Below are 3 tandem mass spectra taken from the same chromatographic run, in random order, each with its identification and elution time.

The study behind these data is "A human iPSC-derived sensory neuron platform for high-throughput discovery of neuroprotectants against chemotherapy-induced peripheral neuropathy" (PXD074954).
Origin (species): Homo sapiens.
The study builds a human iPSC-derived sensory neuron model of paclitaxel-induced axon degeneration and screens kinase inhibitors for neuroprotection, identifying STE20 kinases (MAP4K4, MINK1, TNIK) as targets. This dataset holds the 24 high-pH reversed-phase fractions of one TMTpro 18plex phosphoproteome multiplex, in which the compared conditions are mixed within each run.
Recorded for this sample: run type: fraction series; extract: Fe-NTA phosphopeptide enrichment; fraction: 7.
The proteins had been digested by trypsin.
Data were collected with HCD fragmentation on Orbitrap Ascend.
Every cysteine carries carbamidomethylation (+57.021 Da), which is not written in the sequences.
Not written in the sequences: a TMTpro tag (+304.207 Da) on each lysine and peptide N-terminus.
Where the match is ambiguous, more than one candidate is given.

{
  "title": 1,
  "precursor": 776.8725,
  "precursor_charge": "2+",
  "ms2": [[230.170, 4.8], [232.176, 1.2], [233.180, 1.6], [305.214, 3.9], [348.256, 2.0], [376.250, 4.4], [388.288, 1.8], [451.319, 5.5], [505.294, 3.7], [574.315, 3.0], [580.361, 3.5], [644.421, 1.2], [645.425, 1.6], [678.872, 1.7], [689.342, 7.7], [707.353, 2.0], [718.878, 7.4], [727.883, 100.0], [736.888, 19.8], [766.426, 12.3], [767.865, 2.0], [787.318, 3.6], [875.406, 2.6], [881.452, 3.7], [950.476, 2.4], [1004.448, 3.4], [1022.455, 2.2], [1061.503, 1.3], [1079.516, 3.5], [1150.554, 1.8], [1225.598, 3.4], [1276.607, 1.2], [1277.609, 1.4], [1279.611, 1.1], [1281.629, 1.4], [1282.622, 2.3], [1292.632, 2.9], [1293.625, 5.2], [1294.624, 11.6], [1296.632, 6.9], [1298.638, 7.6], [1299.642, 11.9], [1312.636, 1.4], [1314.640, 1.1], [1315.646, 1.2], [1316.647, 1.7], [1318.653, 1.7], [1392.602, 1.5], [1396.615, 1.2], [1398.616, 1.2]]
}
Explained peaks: 451.32 is y_1 +K | 580.36 is y_2 +E | 766.43 is y_4 +GE | 881.45 is y_5 +D | 376.25 is b_1 +A | 505.29 is b_2 +E | 787.32 is b_4 +S[Phospho]D | 950.48 is y_6-H3PO4 | 1079.52 is y_7-H3PO4 | 574.32 is b_3-H3PO4 | 689.34 is b_4-H3PO4 | 875.41 is b_6-H3PO4 | 1004.45 is b_7-H3PO4 | 348.26 is a_1 | 727.88 is precursor-H3PO4 2+ | 767.87 is precursor-H2O 2+ | 305.21 is whole tag
Ranked matches:
- AES[Phospho]DGEEK (confidence 99%)
Eluted at 29.3 min

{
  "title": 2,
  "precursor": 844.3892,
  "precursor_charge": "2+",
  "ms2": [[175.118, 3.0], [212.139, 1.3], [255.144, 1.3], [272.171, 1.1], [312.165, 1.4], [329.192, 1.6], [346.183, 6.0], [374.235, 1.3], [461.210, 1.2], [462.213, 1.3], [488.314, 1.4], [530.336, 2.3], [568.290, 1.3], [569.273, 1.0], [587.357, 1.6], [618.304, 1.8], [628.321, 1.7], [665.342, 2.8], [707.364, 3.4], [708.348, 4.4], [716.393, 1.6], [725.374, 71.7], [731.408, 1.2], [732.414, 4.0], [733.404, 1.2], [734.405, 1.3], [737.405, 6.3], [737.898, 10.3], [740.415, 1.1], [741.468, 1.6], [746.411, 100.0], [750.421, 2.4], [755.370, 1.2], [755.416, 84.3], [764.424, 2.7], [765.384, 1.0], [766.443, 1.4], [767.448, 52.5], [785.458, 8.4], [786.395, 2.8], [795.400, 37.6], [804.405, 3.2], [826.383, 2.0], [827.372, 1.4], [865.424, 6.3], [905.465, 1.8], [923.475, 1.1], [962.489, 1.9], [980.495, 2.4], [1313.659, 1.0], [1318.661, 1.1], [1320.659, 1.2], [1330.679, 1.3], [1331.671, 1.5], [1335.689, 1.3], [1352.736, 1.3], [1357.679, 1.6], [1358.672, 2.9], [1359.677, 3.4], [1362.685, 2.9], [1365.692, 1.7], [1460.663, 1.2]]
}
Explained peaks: 175.12 is y_1 +R | 272.17 is y_2 +P | 329.19 is y_3 +G | 725.37 is y_7 | 255.14 is y_2-NH3 | 312.17 is y_3-NH3 | 708.35 is y_7-NH3 | 905.47 is y_9-H3PO4 | 530.34 is b_2-H3PO4 | 587.36 is b_3-H3PO4 | 865.42 is b_5-H3PO4 | 795.40 is precursor-H3PO4 2+
Ranked matches:
- S[Phospho]RGPT[Phospho]PPAMGPR (confidence 99%)
Eluted at 34.9 min

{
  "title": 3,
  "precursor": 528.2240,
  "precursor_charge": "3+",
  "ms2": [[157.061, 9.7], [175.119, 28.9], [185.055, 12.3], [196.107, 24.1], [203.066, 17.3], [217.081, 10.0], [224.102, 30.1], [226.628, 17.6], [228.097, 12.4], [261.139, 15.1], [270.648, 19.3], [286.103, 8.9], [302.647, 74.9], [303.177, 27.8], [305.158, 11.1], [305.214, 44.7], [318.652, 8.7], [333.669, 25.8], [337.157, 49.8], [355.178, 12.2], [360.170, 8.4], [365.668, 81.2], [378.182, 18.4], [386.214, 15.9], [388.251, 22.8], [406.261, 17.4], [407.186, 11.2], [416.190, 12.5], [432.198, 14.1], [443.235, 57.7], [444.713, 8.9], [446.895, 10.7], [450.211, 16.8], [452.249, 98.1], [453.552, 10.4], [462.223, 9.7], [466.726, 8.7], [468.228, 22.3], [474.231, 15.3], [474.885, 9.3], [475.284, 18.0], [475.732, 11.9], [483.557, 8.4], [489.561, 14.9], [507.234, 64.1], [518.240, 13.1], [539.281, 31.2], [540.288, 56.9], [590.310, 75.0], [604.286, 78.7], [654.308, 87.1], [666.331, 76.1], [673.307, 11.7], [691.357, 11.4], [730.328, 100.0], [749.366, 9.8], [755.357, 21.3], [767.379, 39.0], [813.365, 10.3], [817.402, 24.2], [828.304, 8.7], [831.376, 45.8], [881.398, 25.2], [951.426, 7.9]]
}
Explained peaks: 175.12 is y_1 +R | 303.18 is y_2 +Q | 450.21 is y_3 +M[Oxidation] | 507.23 is y_4 +G | 604.29 is y_5 +P | 302.65 is y_5 2+ | 828.30 is y_7 +GS[Phospho] | 452.25 is b_1 +M[Oxidation] | 539.28 is b_2 +S | 654.31 is b_3 +D | 755.36 is b_4 +T | 386.21 is y_3-CH4SO | 432.20 is y_3-H2O | 443.24 is y_4-CH4SO | 540.29 is y_5-CH4SO | 270.65 is y_5-CH4SO 2+ | 673.31 is y_6-H3PO4 | 337.16 is y_6-H3PO4 2+ | 730.33 is y_7-H3PO4 | 365.67 is y_7-H3PO4 2+ | 831.38 is y_8-H3PO4 | 416.19 is y_8-H3PO4 2+ | 475.28 is b_2-CH4SO | 590.31 is b_3-CH4SO | 691.36 is b_4-CH4SO | 881.40 is b_6-H3PO4 | 185.06 is internal SD-H2O | 203.07 is internal SD | 217.08 is internal DT | 305.21 is whole tag
Ranked matches:
- M[Oxidation]SDTGS[Phospho]PGM[Oxidation]QR (confidence 99%)
Eluted at 20.5 min